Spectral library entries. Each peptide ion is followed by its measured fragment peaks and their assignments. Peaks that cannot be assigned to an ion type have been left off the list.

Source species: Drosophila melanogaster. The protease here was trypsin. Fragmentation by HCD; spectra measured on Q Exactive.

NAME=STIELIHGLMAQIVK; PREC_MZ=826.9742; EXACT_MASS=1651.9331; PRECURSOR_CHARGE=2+
No.,m/z,intensità,assegnazione
1,101.071,25,imm. Q
2,102.055,12,imm. E
3,104.053,11,imm. M
4,110.071,61,imm. H
5,129.102,100,y1-H2O
6,130.086,20,y1-NH3
7,147.112,44,y1
8,189.086,10,b2
9,246.180,19,y2
10,284.160,28,b3-H2O
11,413.202,11,b4-H2O
12,431.213,23,b4
13,498.785,12,y9^2
14,526.284,10,b5-H2O
15,544.293,16,b5
16,859.510,19,y8
17,996.565,30,y9
18,1109.651,10,y10
19,1294.685,12,b12
Reliability: high

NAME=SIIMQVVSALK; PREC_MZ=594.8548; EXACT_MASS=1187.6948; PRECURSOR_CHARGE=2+
No.,m/z,intensità,assegnazione
1,101.071,5,imm. Q
2,104.053,6,imm. M
3,129.102,16,y1-H2O
4,130.086,5,y1-NH3
5,147.113,13,y1
6,173.128,100,a2
7,201.123,55,b2
8,217.137,17,int(IM-CO)
9,228.134,4,int(QV)
10,240.134,3,int(VSA-H2O)
11,242.186,2,y2-H2O
12,245.131,6,int(IM)
13,258.144,3,int(VSA)
14,260.106,12,int(MQ)
15,260.197,8,y2
16,314.207,15,b3
17,327.204,3,int(QVV)
18,331.233,6,y3
19,359.174,8,int(MQV)
20,363.729,4,y7-H2O^2
21,371.229,2,int(VSAL)
22,373.190,9,int(IMQ)
23,418.265,23,y4
24,458.240,3,int(MQVV)
25,472.261,4,int(IMQV)
26,517.335,17,y5
27,616.403,17,y6
28,727.436,11,y7-NH3
29,744.461,24,y7
30,875.501,30,y8
31,988.584,20,y9
Reliability: high

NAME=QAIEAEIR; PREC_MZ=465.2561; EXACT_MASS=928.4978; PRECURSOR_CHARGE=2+
No.,m/z,intensità,assegnazione
1,101.071,10,a1
2,102.055,12,imm. E
3,112.087,4,imm. R-NH3
4,157.133,7,int(AI-CO)
5,158.092,10,y1-NH3
6,172.108,25,a2
7,175.119,44,y1
8,182.092,62,b2-H2O
9,183.076,18,b2-NH3
10,185.128,3,int(AI)
11,200.103,17,b2
12,201.087,5,int(EA)
13,215.138,9,int(IE-CO)
14,243.134,12,int(IE)
15,271.176,14,y2-NH3
16,288.203,77,y2
17,295.176,10,b3-H2O
18,296.159,11,b3-NH3
19,312.118,3,int(EAE-H2O)
20,313.186,5,b3
21,330.128,6,int(EAE)
22,399.234,3,y3-H2O
23,417.245,17,y3
24,424.217,9,b4-H2O
25,425.206,4,b4-NH3
26,443.211,4,int(IEAE)
27,456.250,46,p-H2O^2
28,471.256,4,y4-NH3
29,488.282,73,y4
30,495.256,6,b5-H2O
31,599.313,25,y5-H2O
32,617.324,100,y5
33,624.299,12,b6-H2O
34,730.408,72,y6
35,801.445,17,y7
Reliability: high

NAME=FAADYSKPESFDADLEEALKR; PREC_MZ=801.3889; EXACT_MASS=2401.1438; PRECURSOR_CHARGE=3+
No.,m/z,intensità,assegnazione
1,120.081,100,imm. F
2,136.076,35,imm. Y
3,175.119,16,y1
4,187.071,4,int(AD)
5,191.118,44,a2
6,201.123,8,int(DL-CO)
7,216.134,19,int(SK)
8,219.113,42,b2
9,227.103,6,int(PE)
10,229.118,9,int(DL)
11,251.102,7,int(YS)
12,258.108,7,int(AAD)
13,290.150,5,b3
14,303.213,4,y2
15,350.133,5,int(ADY)
16,405.173,8,b4
17,429.756,5,y7^2
18,437.166,4,int(ADYS)
19,487.336,10,y4
20,616.377,18,y5
21,745.420,23,y6
22,810.401,14,y14^2
23,858.506,15,y7
24,973.531,13,y8
25,1092.533,5,y19^2
26,1159.597,11,y10
27,1393.696,5,y12
28,1619.794,19,y14
Reliability: high